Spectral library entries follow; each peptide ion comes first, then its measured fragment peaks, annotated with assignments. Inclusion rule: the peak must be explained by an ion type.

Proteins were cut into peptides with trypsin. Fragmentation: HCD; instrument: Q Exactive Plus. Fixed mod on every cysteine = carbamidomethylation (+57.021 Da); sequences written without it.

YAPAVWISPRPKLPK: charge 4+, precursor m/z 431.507
    (129.1016 58.8) y1-H2O+
    (130.0855 16.3) y1-NH3+
    (136.0749 100.0) imm. Y
    (141.1014 32.3) internal AP-CO
    (147.1119 34.8) y1+
    (159.0906 97.5) imm. W
    (169.0960 68.6) internal AP
    (173.1272 12.2) internal IS-CO
    (201.1221 21.7) internal IS
    (207.1115 51.2) a2+
    (226.1535 32.8) y2-H2O+
    (235.1060 23.2) b2+
    (244.1639 82.9) y2+
    (268.1636 32.7) internal PAV
    (332.1595 17.2) b3+
    (403.1934 22.5) b4+
    (418.2765 23.3) y7++
    (452.7873 11.8) y8-H2O++
    (461.7922 49.6) y8++
    (474.2687 11.2) a5+
    (502.2627 14.1) b5+
    (518.3343 36.9) y9++
    (611.3736 20.4) y10++
    (835.5447 12.7) y7+
    (922.5773 19.9) y8+
Chance of being right: 0.99

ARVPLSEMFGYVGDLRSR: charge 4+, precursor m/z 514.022
    (173.1269 20.2) internal LS-CO
    (175.1178 29.4) y1+
    (183.1477 19.5) internal PL-CO
    (197.1273 16.6) internal VP
    (201.1220 37.8) internal LS
    (211.1421 13.0) internal PL
    (229.1173 12.8) internal DL
    (266.1697 37.9) y4++
    (327.2108 20.0) b3+
    (401.7270 16.0) y7++
    (483.2577 17.0) y8++
    (511.7686 100.0) y9++
    (531.3351 17.6) y4+
    (585.3023 86.3) y10++
    (650.8196 32.7) y11++
    (725.4269 21.7) a7+
    (753.4186 79.1) b7+
    (785.4252 13.1) y7-NH3+
    (884.4620 26.9) b8+
Chance of being right: 0.99